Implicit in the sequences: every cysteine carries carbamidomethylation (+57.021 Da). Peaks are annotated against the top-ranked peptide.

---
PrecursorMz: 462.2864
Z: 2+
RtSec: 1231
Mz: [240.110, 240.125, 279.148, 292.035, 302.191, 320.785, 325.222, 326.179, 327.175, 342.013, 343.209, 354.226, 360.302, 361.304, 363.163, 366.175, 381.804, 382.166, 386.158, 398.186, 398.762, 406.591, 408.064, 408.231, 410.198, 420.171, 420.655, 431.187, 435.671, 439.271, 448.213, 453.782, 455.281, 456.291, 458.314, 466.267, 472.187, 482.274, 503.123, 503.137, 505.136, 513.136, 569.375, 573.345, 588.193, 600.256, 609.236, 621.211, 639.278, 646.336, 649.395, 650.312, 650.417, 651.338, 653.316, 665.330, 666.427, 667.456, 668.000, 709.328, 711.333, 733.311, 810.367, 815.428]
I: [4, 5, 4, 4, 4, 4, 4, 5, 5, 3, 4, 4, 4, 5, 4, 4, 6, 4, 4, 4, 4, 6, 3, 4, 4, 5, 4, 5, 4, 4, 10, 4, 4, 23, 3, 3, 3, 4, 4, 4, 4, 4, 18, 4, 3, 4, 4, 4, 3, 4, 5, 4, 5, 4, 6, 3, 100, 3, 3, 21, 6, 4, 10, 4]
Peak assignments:
- 343.209: y3
- 456.291: y4
- 569.375: y5
- 666.427: y6
- 326.179: y3-NH3
- 439.271: y4-NH3
- 649.395: y6-NH3
- 453.782: prec-NH3²⁺
Match: EKPLLPAR
Confidence in the match: 98%
Alternatives: n/a
Modified residues: none
Formula: C42H74N12O11
Monoisotopic mass: 922.5600 Da
Error: -1.9 ppm
Bond coverage: 4 of 7
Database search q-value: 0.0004
Source protein: Pseudouridine synthase (CCNA_01915, A0A0H3C9F0)
Peptide ends: one end was not made by the enzyme
Order not shown by the fragments: E1-K2, P6-R8

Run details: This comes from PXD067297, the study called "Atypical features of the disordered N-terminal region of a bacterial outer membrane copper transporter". The sample material stems from Caulobacter vibrioides NA1000. Conditions of this sample: strain: NA1000; medium: PYE. Digested with trypsin. The measurements were made on timsTOF Pro.